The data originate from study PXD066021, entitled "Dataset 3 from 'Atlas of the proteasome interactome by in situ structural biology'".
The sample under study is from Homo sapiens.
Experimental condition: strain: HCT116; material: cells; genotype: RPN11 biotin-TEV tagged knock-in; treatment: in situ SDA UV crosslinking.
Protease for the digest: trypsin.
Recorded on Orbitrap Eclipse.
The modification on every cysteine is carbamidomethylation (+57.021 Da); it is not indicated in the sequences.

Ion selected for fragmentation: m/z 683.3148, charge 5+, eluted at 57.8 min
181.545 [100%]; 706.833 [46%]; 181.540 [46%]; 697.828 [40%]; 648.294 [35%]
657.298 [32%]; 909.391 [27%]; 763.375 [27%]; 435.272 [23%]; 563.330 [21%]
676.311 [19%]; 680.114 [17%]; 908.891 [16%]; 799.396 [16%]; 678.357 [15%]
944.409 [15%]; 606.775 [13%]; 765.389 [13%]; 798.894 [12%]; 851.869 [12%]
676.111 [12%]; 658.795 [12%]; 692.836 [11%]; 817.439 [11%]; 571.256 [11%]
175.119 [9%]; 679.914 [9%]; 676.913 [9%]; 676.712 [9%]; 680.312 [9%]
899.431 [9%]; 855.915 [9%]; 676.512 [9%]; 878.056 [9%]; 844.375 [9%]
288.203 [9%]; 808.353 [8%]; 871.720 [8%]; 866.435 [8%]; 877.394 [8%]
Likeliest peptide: DAVRN[+0.9840]SVCHTATVIANSFM[+15.9949]HCGTTSDQFLR
Conf.: 85%
Formula: C141H222N44O49S3; Theoretical neutral mass: 3411.5394 Da; Intensity explained: 63%; Cleavages seen: 15 of 29; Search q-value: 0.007; Neutral mass: 3411.538 Da
Peak identities: y1 +R 175.119 | y2 +L 288.203 | y3 +F 435.272 | y4 +Q 563.330 | y5 +D 678.357 | y6 +S 765.389 | y7 +T 866.435 | y13(2+) 808.353 | y14(2+) +S 851.869 | y15(2+) +N 908.891 | y16(2+) +A 944.409 | b10(2+) 571.256 | b11(2+) +A 606.775 | b12(2+) +T 657.298 | b13(2+) +V 706.833 | b14(2+) +I 763.375 | b15(2+) +A 798.894 | b16(2+) +N 855.915 | b17(2+) +S 899.431 | b12-18(2+) 648.294 | b13-18(2+) 697.828 | prec-17(5+) 679.914 | prec-17(5+)+i 680.114 | prec-17(5+)+2i 680.312 | b15(2+)+i 799.396 | y15(2+)+i 909.391